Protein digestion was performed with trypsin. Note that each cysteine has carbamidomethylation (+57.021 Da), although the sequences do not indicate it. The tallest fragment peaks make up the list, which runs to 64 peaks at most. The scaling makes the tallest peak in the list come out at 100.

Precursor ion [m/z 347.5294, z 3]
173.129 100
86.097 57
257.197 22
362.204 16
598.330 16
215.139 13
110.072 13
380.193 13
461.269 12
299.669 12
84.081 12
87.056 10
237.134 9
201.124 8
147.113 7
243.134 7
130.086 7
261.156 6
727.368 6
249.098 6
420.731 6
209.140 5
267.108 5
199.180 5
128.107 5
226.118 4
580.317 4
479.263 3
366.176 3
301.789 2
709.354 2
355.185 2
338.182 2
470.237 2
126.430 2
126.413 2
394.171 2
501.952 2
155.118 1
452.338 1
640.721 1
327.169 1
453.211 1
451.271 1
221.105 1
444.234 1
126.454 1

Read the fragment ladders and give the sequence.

Taking the precursor at m/z 347.5294 with its charge of 3+, we get a neutral mass of 1039.566 Da.

y ladder (C-terminus first), start = water + proton (19.018):
y1 147.113: +128.095 = K
y2 261.156: +114.043 = N
y3 362.204: +101.048 = T
y4 461.269: +99.065 = V
y5 598.330: +137.061 = H
y6 727.368: +129.038 = E
Step from the final y ion to the whole peptide (MH+): 313.21 = an open gap

In the b series, reading runs from the N-terminus and begins at a proton (1.007):
b2 201.124: +200.117 = a gap (could be L/I + S, or T + V, in either order)
b ion 580.317: +379.193 = an open gap

The complement of y 727.368 lies 113.09 from b 201.124: L/I

Result: [gap 200.117]LEHVTNK, incomplete where a mass is shown. L = Leu or Ile.

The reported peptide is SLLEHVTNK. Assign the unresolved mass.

The gap of 200.117 is SL, calculated 200.116.
Whole peptide: calculated 1039.566 Da, measured 1039.566.

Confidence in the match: confident
Explained peaks: 84.081: imm K-17, 86.097: imm L/I, 87.056: imm N, 110.072: imm H, 130.086: y1-17, 147.113: y1, 173.129: a2, 201.124: b2, 209.140: internal-HV-28, 215.139: internal-LE-28, 237.134: internal-HV, 243.134: internal-LE, 249.098: internal-EH-18, 261.156: y2, 267.108: internal-EH, 299.669: y5^2, 338.182: internal-HVT, 355.185: y6-18^2, 362.204: y3, 366.176: internal-EHV, 380.193: internal-LEH, 420.731: y7^2, 461.269: y4, 479.263: internal-LEHV, 580.317: b5, 598.330: y5, 709.354: y6-18, 727.368: y6